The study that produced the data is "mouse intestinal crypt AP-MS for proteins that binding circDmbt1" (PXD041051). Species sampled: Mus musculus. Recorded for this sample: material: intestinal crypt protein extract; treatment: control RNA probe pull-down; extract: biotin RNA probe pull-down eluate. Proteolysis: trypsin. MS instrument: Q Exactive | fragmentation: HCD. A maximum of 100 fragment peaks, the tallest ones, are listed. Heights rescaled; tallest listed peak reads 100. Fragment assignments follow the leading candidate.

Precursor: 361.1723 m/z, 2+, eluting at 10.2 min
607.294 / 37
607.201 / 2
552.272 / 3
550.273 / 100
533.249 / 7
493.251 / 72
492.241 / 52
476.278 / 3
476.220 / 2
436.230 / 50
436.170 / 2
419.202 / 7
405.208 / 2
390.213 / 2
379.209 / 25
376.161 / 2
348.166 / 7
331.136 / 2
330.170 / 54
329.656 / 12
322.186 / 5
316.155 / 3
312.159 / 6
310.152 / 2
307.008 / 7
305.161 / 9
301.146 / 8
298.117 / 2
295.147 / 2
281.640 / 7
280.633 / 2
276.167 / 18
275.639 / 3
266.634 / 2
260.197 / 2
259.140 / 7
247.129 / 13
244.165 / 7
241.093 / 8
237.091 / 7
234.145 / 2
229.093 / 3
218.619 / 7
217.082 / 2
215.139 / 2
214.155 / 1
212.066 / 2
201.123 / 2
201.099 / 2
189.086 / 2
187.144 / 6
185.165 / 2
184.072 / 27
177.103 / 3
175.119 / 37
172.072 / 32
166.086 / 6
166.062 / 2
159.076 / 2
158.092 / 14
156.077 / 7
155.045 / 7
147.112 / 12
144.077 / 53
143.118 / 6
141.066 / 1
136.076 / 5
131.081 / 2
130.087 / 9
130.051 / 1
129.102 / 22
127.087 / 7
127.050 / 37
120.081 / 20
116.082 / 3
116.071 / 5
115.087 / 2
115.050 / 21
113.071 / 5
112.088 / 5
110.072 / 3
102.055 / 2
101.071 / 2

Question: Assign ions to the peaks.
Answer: 175.119 (y1); 322.186 (y2); 379.209 (y3); 436.230 (y4); 218.619 (y4^2+); 493.251 (y5); 247.129 (y5^2+); 550.273 (y6); 275.639 (y6^2+); 607.294 (y7); 115.050 (b1); 172.072 (b2); 229.093 (b3); 158.092 (y1-17); 305.161 (y2-17); 419.202 (y4-17); 476.220 (y5-17); 533.249 (y6-17); 144.077 (a2); 201.099 (a3); 112.088 (Imm-R-17); 120.081 (Imm-F)

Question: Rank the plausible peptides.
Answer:
1. (+57.02)-GGGGGGFR (prob. 0.90)

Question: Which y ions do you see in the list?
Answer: y1, y2, y3, y4, y5, y6 and y7.

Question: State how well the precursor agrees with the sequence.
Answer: We calculate m/z 361.1724, so the error is -0.4 ppm.